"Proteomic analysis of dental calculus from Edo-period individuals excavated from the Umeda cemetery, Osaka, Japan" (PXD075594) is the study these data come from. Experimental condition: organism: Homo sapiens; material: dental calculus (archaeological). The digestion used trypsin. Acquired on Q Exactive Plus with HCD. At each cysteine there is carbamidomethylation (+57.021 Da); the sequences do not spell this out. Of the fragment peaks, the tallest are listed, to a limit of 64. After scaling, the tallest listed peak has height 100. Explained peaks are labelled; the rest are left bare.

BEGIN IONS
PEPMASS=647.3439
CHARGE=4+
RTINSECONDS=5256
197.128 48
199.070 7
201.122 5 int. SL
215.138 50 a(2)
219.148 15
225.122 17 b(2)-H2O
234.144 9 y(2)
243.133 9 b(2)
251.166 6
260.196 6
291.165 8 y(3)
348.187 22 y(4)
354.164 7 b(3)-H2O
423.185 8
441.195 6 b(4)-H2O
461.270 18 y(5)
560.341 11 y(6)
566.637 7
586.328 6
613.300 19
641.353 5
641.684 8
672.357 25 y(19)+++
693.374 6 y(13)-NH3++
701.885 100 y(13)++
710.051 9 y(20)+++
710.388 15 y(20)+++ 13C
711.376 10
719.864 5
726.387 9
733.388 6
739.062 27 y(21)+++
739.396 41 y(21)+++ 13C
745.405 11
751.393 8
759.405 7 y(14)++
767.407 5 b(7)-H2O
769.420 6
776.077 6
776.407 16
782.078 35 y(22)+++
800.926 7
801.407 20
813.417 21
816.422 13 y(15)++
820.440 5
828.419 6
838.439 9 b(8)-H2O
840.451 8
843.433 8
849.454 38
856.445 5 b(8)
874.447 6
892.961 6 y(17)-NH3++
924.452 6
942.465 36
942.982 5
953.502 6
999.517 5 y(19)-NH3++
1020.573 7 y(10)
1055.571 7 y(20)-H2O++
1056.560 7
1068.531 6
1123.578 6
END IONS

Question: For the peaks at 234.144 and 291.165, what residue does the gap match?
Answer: Gap 57.021: glycine (G), residue mass 57.021.

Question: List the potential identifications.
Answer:
1) EIESLGRAVNDPERPYTVVLGGSK [99%]

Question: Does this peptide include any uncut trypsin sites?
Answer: The missed-cleavage count is 1, with no cut after R7.